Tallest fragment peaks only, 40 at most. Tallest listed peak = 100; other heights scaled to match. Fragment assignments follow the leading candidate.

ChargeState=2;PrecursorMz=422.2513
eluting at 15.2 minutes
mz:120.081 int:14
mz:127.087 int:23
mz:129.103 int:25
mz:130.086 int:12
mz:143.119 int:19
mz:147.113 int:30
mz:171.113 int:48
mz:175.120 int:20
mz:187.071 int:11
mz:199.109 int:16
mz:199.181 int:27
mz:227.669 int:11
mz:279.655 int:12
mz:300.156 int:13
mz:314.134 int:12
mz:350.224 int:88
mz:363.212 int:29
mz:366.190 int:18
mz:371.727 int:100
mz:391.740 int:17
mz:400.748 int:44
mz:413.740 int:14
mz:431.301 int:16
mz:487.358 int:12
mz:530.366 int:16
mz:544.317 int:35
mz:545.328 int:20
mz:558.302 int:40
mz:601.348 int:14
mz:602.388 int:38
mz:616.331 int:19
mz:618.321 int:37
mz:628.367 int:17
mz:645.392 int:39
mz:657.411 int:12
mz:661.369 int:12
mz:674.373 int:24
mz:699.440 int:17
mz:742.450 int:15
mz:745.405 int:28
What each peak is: 147.11 y1; 431.30 y3; 530.37 y4; 645.39 y5; 742.45 y6; 371.73 y6^2+; 199.11 b2; 314.13 b3; 129.10 y1-18; 130.09 y1-17; 628.37 y5-17; 363.21 y6-17^2+; 171.11 a2; 413.74 p-17^2+
Best hit: TPDVLK[+43.0058]K (90%)
Modifications: carbamylation on K6 | Molecular formula: C37H66N10O12 | Calculated mass: 842.4862 Da | Precursor error: +2.2 ppm | Explained intensity: 38% | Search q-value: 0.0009 | Organism: Homo sapiens | Measured neutral mass: 842.488 Da | Order taken from the database: L5-K6

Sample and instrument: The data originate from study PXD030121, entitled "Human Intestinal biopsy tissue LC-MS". Sample: Homo sapiens. Sample details: material: colon biopsy tissue; clinical group: severe ulcerative colitis; treatment: none (no infliximab history). The protein sample was treated with trypsin for digestion. Spectra from Orbitrap Exploris 480, fragmentation method HCD.